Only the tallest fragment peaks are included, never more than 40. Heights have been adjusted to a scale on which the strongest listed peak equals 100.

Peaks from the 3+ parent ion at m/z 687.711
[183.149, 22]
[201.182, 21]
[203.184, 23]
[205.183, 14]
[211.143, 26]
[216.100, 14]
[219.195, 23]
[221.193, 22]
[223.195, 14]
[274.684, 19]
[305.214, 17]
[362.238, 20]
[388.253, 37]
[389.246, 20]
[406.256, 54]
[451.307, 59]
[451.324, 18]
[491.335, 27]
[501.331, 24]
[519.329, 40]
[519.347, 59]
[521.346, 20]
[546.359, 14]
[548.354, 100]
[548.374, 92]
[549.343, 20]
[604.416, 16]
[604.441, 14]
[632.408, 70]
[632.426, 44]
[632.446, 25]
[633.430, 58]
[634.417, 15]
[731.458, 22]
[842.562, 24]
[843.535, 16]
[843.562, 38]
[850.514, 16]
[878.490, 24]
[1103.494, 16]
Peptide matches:
1. [+304.2054]-LQANFFEMDIPK[+304.2054]	0.55
Annotated peaks:
[183.149, 22] ?
[201.182, 21] ?
[203.184, 23] ?
[205.183, 14] ?
[211.143, 26] ?
[216.100, 14] ?
[219.195, 23] ?
[221.193, 22] ?
[223.195, 14] ?
[274.684, 19] y2++
[305.214, 17] whole tag
[362.238, 20] ?
[388.253, 37] ?
[389.246, 20] ?
[406.256, 54] ?
[451.307, 59] ?
[451.324, 18] y1+
[491.335, 27] ?
[501.331, 24] ?
[519.329, 40] ?
[519.347, 59] ?
[521.346, 20] ?
[546.359, 14] b2+
[548.354, 100] ?
[548.374, 92] y2+
[549.343, 20] ?
[604.416, 16] ?
[604.441, 14] ?
[632.408, 70] ?
[632.426, 44] ?
[632.446, 25] ?
[633.430, 58] ?
[634.417, 15] ?
[731.458, 22] ?
[842.562, 24] ?
[843.535, 16] ?
[843.562, 38] ?
[850.514, 16] a5+
[878.490, 24] b5+
[1103.494, 16] ?

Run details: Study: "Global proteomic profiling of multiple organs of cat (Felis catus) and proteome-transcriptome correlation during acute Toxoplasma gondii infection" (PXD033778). The sample derives from Felis catus. Experimental condition: time: 7 days post-infection. The proteins underwent trypsin digestion. The peptides were measured on TripleTOF 5600.